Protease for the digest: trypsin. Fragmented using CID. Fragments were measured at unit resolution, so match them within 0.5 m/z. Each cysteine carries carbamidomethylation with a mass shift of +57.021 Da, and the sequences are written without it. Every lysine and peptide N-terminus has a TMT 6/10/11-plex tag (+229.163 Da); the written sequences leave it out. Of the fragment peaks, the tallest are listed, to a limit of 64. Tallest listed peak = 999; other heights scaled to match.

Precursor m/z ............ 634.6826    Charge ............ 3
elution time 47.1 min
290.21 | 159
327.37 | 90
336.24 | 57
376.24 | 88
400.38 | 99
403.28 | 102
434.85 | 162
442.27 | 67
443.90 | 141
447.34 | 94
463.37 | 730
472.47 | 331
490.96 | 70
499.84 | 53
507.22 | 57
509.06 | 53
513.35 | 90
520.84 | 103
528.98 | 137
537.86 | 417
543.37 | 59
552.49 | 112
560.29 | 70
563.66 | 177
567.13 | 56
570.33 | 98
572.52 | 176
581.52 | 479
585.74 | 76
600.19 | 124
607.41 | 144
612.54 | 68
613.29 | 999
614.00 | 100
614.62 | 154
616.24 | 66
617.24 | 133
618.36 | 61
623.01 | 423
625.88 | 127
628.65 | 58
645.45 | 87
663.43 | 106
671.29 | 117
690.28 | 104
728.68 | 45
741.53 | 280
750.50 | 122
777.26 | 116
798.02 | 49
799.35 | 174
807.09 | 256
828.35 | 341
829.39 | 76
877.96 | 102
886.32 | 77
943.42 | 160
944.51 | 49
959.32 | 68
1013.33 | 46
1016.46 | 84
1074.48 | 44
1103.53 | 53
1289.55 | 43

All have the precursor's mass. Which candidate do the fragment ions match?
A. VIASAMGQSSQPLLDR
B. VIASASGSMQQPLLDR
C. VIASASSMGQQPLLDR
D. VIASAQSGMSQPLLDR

It is D, VIASAQSGMSQPLLDR.

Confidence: high, 99%
Labelled peaks:
y5: 613.29
b8-H2O^2: 463.37
b10^2: 581.52
b9^2: 537.86
y7: 828.35
b8^2: 472.47
b14^2: 807.09
b6: 799.35
b8: 943.42
y11-H2O^2: 607.41
b7^2: 443.90
b4: 600.19
b13^2: 750.50
b5: 671.29
y10^2: 552.49
b6^2: 400.38
b3: 513.35
b11^2: 645.45
y9: 1016.46
b7: 886.32
y7 M+1: 829.39
y8: 959.32
b2: 442.27
y11^2: 616.24
y10-H2O^2: 543.37
precursor-H2O^3: 628.65
y9-H2O^2: 499.84
y10: 1103.53
b8 M+1: 944.51
b14-H2O^2: 798.02
b9: 1074.48
b11: 1289.55